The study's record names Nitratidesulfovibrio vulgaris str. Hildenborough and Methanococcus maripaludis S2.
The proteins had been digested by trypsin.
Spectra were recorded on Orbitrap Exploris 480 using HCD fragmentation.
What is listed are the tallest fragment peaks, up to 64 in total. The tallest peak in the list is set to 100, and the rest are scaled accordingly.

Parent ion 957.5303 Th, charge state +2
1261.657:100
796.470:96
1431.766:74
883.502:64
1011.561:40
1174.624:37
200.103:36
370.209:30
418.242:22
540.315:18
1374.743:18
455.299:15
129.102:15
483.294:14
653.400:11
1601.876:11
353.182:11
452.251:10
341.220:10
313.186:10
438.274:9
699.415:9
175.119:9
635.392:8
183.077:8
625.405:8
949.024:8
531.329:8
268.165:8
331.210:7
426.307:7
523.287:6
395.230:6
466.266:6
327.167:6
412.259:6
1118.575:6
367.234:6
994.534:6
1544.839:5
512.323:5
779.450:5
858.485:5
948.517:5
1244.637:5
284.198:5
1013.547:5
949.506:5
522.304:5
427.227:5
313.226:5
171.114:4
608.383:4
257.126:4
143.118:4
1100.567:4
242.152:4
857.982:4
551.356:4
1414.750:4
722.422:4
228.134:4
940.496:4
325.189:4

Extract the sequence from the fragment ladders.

Precursor m/z 957.5303, charge 2+, neutral mass 1913.046 Da.

y ions in order from the C-terminus, measured from water plus a proton (19.018):
y1 175.119: +156.101 = R
y? 331.210: +156.091 = tentatively R, or G + V, order unknown
y? 418.242: +87.032 = S
y? 531.329: +113.087 = L/I
y? 699.415: +168.086 = tentatively A + P, order unknown
y? 796.470: +97.055 = P
y? 883.502: +87.032 = S
y? 1011.561: +128.059 = Q
y? 1174.624: +163.063 = Y
y? 1261.657: +87.033 = S
y? 1374.743: +113.086 = L/I
y? 1431.766: +57.023 = G
y? 1544.839: +113.073 = L/I
y? 1601.876: +57.037 = G
From: last y ion; to: whole peptide (MH+); difference: 312.18 = residues left unassigned

b series from the N-terminal end, starting value H+ (1.007):
b2 200.103: +199.096 = tentatively A + Q, order unknown
b3 313.186: +113.083 = L/I
b4 370.209: +57.023 = G
b5 483.294: +113.085 = L/I
b6 540.315: +57.021 = G
b7 653.400: +113.085 = L/I

That gives (199.096 Da)LGLGLSYQSP(168.086 Da)LS(156.091 Da)R; these steps do not settle the rest. Each L may be isoleucine.

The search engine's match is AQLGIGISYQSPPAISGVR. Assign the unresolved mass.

AQ weighs 199.096, for the gap of 199.096.
PA weighs 168.090, for the gap of 168.086.
GV weighs 156.090, for the gap of 156.091.
Its calculated mass is 1913.037 Da, and the precursor gives 1913.046.

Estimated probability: 99%
Identified fragments: [(143.118, "int(LG-28)"), (171.114, "int(LG)"), (175.119, "y1"), (183.077, "b2-17"), (200.103, "b2"), (228.134, "int(GIG)"), (242.152, "int(QL)"), (284.198, "int(LGI)"), (313.186, "b3"), (331.210, "y3"), (341.220, "int(LGIG)"), (353.182, "b4-17"), (370.209, "b4"), (412.259, "int(QLGI)"), (418.242, "y4"), (455.299, "a5"), (466.266, "b5-17"), (483.294, "b5"), (512.323, "a6"), (522.304, "b6-18"), (523.287, "b6-17"), (531.329, "y5"), (540.315, "b6"), (625.405, "a7"), (635.392, "b7-18"), (653.400, "b7"), (699.415, "y7"), (722.422, "b8-18"), (779.450, "y8-17"), (796.470, "y8"), (857.982, "y17^2"), (858.485, "y17^2 13C"), (883.502, "y9"), (948.517, "precursor-18^2"), (949.024, "precursor-17^2"), (994.534, "y10-17"), (1011.561, "y10"), (1013.547, "b10-18"), (1100.567, "b11-18"), (1174.624, "y11"), (1244.637, "y12-17"), (1261.657, "y12"), (1374.743, "y13"), (1431.766, "y14"), (1544.839, "y15"), (1601.876, "y16")]